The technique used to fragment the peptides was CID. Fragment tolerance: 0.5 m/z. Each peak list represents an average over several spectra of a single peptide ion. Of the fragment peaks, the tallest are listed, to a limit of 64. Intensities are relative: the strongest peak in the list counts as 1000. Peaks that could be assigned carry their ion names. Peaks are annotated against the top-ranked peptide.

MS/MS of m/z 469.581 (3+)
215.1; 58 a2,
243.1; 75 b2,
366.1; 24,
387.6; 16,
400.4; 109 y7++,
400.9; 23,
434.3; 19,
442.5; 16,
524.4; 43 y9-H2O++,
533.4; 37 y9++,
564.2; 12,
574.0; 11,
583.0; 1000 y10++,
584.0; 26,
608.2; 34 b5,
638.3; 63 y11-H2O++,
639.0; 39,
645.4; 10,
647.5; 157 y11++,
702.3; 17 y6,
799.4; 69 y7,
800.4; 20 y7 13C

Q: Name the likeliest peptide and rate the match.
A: LEVEHPGEEVLR
Probability: 99%
Also possible: nothing close

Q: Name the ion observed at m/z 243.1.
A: The ion at m/z 243.1 is b2, corresponding to the first 2 residues (LE), charge 1+.